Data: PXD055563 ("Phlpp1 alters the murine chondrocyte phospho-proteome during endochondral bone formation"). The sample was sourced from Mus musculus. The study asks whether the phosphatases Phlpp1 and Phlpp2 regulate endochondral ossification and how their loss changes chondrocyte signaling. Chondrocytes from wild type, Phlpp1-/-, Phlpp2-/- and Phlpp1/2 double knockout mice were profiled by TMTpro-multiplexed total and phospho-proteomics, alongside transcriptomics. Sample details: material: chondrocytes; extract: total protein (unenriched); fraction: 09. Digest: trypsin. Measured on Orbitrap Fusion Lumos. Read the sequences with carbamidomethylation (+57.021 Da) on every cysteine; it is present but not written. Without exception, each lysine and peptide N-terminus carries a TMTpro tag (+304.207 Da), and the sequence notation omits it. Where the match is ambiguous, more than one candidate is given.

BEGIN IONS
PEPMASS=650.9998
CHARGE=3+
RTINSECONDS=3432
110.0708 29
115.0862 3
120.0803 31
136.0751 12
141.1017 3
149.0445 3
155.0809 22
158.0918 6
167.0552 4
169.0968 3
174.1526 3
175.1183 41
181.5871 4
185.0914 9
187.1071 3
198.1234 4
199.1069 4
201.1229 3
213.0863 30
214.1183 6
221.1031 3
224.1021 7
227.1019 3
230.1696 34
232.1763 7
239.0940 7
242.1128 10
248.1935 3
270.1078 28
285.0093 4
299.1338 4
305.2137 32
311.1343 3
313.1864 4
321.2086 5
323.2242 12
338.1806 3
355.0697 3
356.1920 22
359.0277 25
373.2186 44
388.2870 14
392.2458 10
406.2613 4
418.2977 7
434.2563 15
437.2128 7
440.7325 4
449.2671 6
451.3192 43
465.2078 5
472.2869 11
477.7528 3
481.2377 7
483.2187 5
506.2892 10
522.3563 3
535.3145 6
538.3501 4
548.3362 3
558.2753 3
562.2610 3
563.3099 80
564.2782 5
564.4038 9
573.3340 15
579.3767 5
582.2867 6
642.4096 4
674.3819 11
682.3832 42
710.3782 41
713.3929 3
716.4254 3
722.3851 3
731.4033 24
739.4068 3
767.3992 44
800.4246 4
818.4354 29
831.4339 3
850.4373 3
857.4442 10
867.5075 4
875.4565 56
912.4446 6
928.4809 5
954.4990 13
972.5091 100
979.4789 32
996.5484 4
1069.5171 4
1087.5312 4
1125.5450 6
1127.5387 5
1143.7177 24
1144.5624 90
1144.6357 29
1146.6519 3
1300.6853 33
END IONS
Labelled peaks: 120.0803: F immonium; 155.0809: int(GP); 158.0918: y1-NH3; 175.1183: y1; 185.0914: int(PD-CO); 199.1069: int(PT); 201.1229: int(TV); 213.0863: int(PD); 224.1021: int(PGS-H2O); 242.1128: int(PGS); 270.1078: int(GPD); 299.1338: int(PGSG); 305.2137: intact tag; 356.1920: y3-NH3; 373.2186: y3; 392.2458: b1; 449.2671: b2; 472.2869: y4; 477.7528: y10-H2O^2+; 506.2892: b3; 535.3145: a4; 563.3099: b4; 573.3340: y5; 674.3819: y6; 682.3832: a5; 710.3782: b5; 713.3929: y7-H2O; 731.4033: y7; 739.4068: a6; 767.3992: b6; 800.4246: y8-H2O; 818.4354: y8; 857.4442: y9-H2O; 875.4565: y9; 954.4990: y10-H2O; 972.5091: y10; 979.4789: b8; 1069.5171: y11-H2O; 1087.5312: y11
Top candidate: SGGGFGPDPGSGTTVPTR
P(correct): 99%
Other possibilities: -
Mods: only the fixed ones
Elemental formula: C77[13C]7H132N22[15N]2O29
Precursor mass error: +0.4 ppm
Share of listed intensity explained: 60%
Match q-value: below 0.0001
Taxon: Mus musculus
Measured neutral mass: 1949.978 Da